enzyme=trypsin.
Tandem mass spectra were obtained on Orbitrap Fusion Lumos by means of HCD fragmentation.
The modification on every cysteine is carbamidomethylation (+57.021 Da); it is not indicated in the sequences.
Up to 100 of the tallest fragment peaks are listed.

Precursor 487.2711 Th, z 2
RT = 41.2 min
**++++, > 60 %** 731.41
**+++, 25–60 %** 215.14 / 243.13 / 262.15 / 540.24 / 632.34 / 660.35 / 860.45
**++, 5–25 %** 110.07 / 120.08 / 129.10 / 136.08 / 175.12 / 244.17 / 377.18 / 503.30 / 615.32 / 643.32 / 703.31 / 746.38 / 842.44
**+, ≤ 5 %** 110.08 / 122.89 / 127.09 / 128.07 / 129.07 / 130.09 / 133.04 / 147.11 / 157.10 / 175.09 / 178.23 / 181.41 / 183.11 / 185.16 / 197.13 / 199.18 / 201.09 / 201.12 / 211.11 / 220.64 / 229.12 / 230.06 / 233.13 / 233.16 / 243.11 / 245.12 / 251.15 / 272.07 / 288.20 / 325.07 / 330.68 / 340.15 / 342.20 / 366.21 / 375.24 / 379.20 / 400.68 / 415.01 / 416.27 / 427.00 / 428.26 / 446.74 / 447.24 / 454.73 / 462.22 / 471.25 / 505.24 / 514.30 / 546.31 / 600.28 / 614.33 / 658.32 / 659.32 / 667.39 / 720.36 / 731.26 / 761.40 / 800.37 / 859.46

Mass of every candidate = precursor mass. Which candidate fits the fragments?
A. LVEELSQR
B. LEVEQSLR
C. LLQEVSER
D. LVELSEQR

B. Count the b and y ions that match: 6 for A, 11 for B, 2 for C and 4 for D.

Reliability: 99%
Peak annotations: 731.41 y6, 215.14 a2, 632.34 y5, 243.13 b2, 860.45 y7, 503.30 y4, 175.12 y1, 842.44 y7-H2O, 615.32 y5-NH3, 201.12 int SL, 375.24 y3, 366.21 y6^2, 288.20 y2, 614.33 y5-H2O, 229.12 int EV, 471.25 b4, 183.11 int SL-H2O, 342.20 b3, 211.11 int EV-H2O
Likely co-fragmented peptide: FLRENPYYDSR/3 at m/z 487.24, with 262.15 y2, 377.18 y3, 540.24 y4, 546.31 b4, 660.35 b5, 703.31 y5